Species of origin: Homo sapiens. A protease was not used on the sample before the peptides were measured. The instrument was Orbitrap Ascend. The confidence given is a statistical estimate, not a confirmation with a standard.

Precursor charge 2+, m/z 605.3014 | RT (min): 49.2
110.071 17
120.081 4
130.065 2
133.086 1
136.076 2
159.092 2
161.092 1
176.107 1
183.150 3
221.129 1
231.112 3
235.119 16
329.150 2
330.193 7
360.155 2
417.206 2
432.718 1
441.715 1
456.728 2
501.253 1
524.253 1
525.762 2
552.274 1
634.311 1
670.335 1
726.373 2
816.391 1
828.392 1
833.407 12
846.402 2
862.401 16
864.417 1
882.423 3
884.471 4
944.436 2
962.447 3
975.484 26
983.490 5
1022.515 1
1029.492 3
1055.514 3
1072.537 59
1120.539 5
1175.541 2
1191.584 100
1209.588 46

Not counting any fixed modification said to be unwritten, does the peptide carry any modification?
No reportable modification.

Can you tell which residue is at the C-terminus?
A (alanine).

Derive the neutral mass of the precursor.
Take the m/z, subtract 1.00728, multiply what remains by 2, and you get 1208.588 Da.

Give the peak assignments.
161.092: y2 | 634.311: y5 | 862.401: y7 | 975.484: y8 | 1072.537: y9 | 235.119: b2 | 1120.539: b9 | 1055.514: y9-NH3 | 330.193: b3-H2O | 846.402: b7-NH3 | 1209.588: parent | 726.373: internal PLNNRM | 110.071: Imm-H | 159.092: Imm-W

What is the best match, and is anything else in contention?
#1 HPLNNRMWAA: 0.99
Probably co-isolated: FTEPNRHFY (2+, m/z 605.79): 329.150: y2 | 833.407: y6 | 882.423: b7 | 962.447: y7 | 1029.492: b8